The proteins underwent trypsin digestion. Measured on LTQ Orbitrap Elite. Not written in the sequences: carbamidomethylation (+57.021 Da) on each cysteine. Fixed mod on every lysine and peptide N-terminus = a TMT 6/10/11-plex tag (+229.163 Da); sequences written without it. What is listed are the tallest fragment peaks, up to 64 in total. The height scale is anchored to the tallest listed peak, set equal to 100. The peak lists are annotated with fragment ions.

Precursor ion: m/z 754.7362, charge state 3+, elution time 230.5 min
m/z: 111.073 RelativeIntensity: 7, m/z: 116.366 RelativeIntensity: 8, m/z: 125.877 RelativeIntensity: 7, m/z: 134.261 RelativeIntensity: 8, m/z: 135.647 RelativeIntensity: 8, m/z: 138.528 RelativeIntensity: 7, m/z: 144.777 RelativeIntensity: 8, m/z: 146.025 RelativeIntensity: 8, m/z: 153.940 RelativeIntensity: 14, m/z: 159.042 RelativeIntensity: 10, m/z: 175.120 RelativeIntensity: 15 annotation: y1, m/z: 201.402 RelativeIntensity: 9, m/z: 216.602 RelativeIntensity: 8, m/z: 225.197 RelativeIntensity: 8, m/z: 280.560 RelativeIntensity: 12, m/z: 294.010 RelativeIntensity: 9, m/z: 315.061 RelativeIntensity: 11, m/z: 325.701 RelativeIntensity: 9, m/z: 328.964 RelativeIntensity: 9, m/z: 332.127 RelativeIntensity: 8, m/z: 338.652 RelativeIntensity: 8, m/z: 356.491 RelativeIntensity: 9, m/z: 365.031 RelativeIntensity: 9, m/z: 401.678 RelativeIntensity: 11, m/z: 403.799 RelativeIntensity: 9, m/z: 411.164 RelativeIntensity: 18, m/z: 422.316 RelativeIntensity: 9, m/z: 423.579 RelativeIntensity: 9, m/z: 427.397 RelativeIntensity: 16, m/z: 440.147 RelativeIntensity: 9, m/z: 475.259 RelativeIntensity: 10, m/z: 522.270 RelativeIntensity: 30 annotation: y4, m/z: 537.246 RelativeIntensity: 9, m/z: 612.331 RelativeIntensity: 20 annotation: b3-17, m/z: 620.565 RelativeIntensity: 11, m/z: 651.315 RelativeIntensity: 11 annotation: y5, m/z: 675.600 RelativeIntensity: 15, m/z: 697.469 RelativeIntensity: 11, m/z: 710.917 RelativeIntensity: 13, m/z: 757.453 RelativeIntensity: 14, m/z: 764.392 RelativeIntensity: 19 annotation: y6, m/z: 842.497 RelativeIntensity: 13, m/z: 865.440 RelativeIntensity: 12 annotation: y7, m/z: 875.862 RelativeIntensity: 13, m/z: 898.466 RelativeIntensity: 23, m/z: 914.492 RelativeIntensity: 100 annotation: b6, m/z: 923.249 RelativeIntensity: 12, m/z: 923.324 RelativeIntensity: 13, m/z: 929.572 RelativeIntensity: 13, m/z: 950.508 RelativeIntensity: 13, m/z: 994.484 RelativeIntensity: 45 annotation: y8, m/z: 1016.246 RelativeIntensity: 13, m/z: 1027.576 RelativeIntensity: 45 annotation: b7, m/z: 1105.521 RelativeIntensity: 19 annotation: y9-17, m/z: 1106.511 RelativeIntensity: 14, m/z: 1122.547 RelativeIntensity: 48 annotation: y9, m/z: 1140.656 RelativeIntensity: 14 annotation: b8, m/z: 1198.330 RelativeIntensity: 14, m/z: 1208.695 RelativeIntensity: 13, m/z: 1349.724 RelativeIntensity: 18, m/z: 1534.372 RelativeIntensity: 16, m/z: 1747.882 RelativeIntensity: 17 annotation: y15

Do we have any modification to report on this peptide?
No reportable modification.

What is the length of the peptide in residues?
17 residues long.

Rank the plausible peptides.
RENIGDLIQETLEAFER (confidence 99%)

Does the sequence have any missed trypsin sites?
Cleavage did not occur after R1; the total is 1.

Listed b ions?
b6, b7 and b8.

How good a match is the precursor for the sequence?
The deviation from the calculated m/z of 754.7358 is +0.6 ppm.

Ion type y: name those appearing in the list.
y1, y4, y5, y6, y7, y8, y9 and y15.